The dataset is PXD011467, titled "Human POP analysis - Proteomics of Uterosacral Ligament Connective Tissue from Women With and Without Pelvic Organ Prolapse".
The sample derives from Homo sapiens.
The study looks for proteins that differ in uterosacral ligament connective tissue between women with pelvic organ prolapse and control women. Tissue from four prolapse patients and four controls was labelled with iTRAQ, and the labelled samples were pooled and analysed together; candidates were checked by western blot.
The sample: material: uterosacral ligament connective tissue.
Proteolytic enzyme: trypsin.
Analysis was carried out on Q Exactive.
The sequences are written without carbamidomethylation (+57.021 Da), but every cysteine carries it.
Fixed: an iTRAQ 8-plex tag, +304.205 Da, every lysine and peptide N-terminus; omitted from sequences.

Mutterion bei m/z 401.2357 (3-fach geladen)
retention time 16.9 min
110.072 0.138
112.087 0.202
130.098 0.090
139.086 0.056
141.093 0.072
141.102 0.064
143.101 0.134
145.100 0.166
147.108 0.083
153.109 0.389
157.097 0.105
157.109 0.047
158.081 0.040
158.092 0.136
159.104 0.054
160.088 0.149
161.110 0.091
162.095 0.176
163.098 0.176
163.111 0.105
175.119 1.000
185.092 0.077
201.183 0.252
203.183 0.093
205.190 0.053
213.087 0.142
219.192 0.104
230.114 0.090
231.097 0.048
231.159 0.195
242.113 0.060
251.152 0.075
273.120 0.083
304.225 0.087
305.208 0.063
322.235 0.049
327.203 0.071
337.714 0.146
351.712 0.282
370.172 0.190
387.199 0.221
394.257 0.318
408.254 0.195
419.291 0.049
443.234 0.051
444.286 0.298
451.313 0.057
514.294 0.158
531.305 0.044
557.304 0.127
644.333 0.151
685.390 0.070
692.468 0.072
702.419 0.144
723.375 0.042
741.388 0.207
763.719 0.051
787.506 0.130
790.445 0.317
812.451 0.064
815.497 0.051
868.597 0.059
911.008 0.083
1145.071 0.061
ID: RPSGIPDR 99%
Formula: C44[13C]7H88N17[15N]O15
Matched intensity: 43%
Backbone bonds with an ion: 6 of 7
Neutral mass: 1200.685 Da
Residues the ladder does not order: P6-D7
Peak identities: 112.087 imm R-NH3 | 157.109 y1-H2O | 158.092 y1-NH3 | 175.119 y1 | 231.159 b1 2+ | 242.113 PSG internal | 273.120 y2-NH3 | 351.712 b4 2+ | 370.172 y3-NH3 | 387.199 y3 | 408.254 b5 2+ | 514.294 b7 2+ | 557.304 y5 | 644.333 y6 | 685.390 b4-NH3 | 702.419 b4 | 723.375 y7-H2O | 741.388 y7 | 787.506 a5 | 815.497 b5